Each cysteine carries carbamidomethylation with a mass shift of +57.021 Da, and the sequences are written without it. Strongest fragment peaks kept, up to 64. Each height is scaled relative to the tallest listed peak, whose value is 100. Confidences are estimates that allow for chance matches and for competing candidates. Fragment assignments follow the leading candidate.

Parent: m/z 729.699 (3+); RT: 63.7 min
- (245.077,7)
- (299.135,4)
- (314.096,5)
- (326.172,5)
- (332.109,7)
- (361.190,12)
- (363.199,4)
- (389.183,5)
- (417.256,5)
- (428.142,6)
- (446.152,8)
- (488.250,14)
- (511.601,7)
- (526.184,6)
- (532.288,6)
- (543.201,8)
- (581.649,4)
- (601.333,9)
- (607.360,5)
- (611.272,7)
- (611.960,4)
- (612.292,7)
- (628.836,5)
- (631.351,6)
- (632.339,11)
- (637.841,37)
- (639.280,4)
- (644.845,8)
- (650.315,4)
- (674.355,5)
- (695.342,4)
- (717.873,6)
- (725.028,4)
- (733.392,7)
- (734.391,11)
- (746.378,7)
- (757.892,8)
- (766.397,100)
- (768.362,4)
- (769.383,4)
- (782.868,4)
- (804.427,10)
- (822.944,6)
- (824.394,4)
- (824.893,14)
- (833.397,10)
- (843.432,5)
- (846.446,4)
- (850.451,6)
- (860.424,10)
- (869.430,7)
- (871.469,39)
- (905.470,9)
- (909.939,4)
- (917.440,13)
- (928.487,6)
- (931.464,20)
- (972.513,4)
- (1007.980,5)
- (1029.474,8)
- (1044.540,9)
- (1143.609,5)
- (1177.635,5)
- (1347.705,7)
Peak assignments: 417.256 = y3 +NKR, 532.288 = y4 +D, 631.351 = y5 +V, 746.378 = y6 +D, 860.424 = y7 +N, 931.464 = y8 +A, 1044.540 = y9 +I, 1143.609 = y10 +V, 1347.705 = y12 +GF, 674.355 = y12^2, 717.873 = y13^2 +S, 766.397 = y14^2 +P, 822.944 = y15^2 +I, 871.469 = y16^2 +P, 928.487 = y17^2 +N, 245.077 = b2 +DE, 332.109 = b3 +S, 446.152 = b4 +N, 543.201 = b5 +P, 757.892 = y14-NH3^2, 314.096 = b3-H2O, 428.142 = b4-H2O, 526.184 = b5-NH3, 299.135 = int. SNP, 389.183 = int. PSGF, 488.250 = int. PSGFV, 601.333 = int. PSGFVI
Sequence: DESNPIPSGFVIANDVDNKR
Estimated probability: 99%
Modifications: none
Formula: C93H147N27O34
Calculated monoisotopic mass: 2186.0604 Da
Explained intensity: 55%
Observed mass: 2186.075 Da
Residues the ladder does not order: D1-E2, G9-F10, N18-R20

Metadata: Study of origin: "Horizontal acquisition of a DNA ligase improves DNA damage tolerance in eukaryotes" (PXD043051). The sample was prepared from Adineta vaga. The sample: material: whole animal soluble protein extract. Digestion enzyme: trypsin. The spectra were recorded on timsTOF Pro.